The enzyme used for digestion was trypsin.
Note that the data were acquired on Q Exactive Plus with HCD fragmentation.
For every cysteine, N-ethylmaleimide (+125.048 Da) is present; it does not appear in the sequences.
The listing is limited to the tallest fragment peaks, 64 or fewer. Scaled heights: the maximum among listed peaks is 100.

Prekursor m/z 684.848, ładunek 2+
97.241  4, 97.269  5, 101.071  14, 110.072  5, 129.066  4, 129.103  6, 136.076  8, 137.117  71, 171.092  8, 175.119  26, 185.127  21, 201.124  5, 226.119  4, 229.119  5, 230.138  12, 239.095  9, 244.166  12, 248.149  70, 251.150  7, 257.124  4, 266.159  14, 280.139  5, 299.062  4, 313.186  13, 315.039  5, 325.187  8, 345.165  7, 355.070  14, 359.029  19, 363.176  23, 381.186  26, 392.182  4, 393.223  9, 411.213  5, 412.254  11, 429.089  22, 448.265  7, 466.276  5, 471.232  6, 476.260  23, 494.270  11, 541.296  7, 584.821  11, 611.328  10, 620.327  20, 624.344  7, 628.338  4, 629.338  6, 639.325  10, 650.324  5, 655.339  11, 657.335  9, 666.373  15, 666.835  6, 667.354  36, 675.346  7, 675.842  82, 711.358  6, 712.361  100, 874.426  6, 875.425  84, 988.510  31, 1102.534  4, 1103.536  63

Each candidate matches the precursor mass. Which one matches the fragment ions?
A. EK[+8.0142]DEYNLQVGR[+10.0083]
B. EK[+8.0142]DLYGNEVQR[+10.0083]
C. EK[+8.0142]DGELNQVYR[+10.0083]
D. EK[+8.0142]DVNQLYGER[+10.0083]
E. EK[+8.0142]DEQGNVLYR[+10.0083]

The answer is B. Counting the matched b and y ions gives 6 for A, 14 for B, 6 for C, 6 for D and 6 for E.

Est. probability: 99%
Peak identities: 712.361 is y6 | 875.425 is y7 | 675.842 is precursor-18(2+) | 248.149 is b2-18 | 1103.536 is y9 | 988.510 is y8 | 381.186 is b3 | 363.176 is b3-18 | 476.260 is b4-18 | 185.127 is y1 | 620.327 is y10(2+) | 266.159 is b2 | 101.071 is imm(Q) | 313.186 is y2 | 655.339 is y5 | 494.270 is b4 | 412.254 is y3 | 639.325 is b5-18 | 657.335 is b5 | 136.076 is imm(Y) | 541.296 is y4 | 629.338 is a5 | 466.276 is a4 | 229.119 is DL internal | 201.124 is DL-28 internal | 392.182 is DLY internal